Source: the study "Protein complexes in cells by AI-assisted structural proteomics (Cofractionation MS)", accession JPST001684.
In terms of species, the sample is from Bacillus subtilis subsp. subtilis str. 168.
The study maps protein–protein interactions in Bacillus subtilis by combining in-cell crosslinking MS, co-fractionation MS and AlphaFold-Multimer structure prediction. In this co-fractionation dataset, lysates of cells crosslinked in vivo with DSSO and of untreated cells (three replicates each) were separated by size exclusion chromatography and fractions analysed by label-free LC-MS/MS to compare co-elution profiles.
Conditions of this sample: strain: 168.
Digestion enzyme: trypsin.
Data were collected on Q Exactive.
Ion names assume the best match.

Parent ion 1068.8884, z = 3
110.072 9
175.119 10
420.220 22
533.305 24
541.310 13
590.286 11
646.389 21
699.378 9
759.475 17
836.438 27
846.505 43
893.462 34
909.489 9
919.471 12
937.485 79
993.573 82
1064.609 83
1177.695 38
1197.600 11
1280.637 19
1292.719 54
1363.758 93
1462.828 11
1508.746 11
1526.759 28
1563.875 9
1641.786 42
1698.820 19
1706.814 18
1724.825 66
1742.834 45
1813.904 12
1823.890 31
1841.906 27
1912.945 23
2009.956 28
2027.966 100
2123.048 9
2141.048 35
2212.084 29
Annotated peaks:
* 110.072 = imm. H
* 175.119 = y1
* 420.220 = y4
* 533.305 = y5
* 541.310 = b5
* 590.286 = int. PYTLD
* 646.389 = y6
* 699.378 = b7
* 759.475 = y7
* 836.438 = b8
* 846.505 = y8
* 909.489 = a9
* 919.471 = b9-H2O
* 937.485 = b9
* 993.573 = y9
* 1064.609 = y10
* 1177.695 = y11
* 1197.600 = b11
* 1280.637 = b12-H2O
* 1292.719 = y12
* 1363.758 = y13
* 1462.828 = y14
* 1508.746 = b14-H2O
* 1526.759 = b14
* 1563.875 = y15
* 1641.786 = b15
* 1724.825 = b16-H2O
* 1742.834 = b16
* 1813.904 = a17
* 1823.890 = b17-H2O
* 1841.906 = b17
* 1912.945 = b18
* 2009.956 = b19-H2O
* 2027.966 = b19
* 2123.048 = b20-H2O
* 2141.048 = b20
* 2212.084 = b21
Possible identities:
1. ERGVVGTHTPYTLDDTVADLAFSLILSSAR	high
Molecular formula: C141H226N38O47
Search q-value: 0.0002
Protein: Probable 2-ketogluconate reductase (yvcT, O32264)
Residues: 90-119
Residues whose order the peaks leave open: E1-V5, G6-T7, P10-Y11, T12-D14, S27-A29